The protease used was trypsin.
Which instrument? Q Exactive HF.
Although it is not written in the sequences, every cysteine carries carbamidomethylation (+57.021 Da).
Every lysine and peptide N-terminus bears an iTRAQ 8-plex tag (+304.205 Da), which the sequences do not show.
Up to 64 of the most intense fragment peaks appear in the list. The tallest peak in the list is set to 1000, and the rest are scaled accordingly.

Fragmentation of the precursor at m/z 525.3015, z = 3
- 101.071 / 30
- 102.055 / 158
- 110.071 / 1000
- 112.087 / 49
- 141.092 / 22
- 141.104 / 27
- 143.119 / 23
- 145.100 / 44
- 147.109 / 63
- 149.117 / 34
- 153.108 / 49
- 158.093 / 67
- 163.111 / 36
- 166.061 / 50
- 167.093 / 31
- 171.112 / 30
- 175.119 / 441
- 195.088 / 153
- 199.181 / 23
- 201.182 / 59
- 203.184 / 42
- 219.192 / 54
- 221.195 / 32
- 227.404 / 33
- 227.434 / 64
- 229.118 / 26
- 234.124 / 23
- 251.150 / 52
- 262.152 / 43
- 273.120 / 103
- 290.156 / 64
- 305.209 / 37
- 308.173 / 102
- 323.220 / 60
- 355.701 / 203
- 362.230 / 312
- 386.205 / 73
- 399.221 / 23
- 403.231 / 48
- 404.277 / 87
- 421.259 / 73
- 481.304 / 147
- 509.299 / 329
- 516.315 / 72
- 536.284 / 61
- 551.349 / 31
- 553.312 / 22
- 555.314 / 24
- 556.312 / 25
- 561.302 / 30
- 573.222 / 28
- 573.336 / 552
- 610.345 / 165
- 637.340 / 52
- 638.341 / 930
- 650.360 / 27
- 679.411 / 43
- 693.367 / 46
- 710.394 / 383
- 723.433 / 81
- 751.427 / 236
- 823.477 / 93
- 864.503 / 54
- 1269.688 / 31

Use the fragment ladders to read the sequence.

Neutral precursor mass: 1572.883 Da, from m/z 525.3015 at charge 3+.

Series: y; read from: C-terminus; start: water plus a proton (19.018):
y1 175.119: +156.101 = R
y3 403.231: +228.112 = a gap that could be D + L/I, or E + V, or M + P
y4 516.315: +113.084 = L/I
y5 573.336: +57.021 = G
y6 710.394: +137.058 = H
y7 823.477: +113.083 = L/I
Between the last y ion and the whole peptide (MH+): 750.41 = a gap of unknown composition

b ladder from the N-terminus, baseline proton = 1.007:
b1 362.230: +361.223 = G with the terminal +304.21
b2 509.299: +147.069 = F
b3 638.341: +129.042 = E
b4 751.427: +113.086 = L/I
b5 864.503: +113.076 = L/I

These singly charged ions give only part of the sequence: GFELLHGL[228.112 Da]R. Read L as L or I.

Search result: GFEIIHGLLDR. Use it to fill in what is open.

- LD: calculated 228.111, observed 228.112
Its calculated mass is 1572.893 Da, and the precursor gives 1572.883.

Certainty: almost certain
Ions assigned: 175.119 y1; 403.231 y3; 516.315 y4; 573.336 y5; 710.394 y6; 355.701 y6^2+; 823.477 y7; 362.230 b1; 509.299 b2; 638.341 b3; 751.427 b4; 864.503 b5; 158.093 y1-17; 273.120 y2-17; 386.205 y3-17; 555.314 y5-18; 556.312 y5-17; 693.367 y6-17; 481.304 a2; 610.345 a3; 723.433 a4; 143.119 int GL-28; 167.093 int HG-28; 171.112 int GL; 195.088 int HG; 229.118 int LD; 251.150 int IH; 308.173 int IHG; 399.221 int GLLD; 421.259 int IIHG; 102.055 immonium E; 110.071 immonium H; 112.087 immonium R-17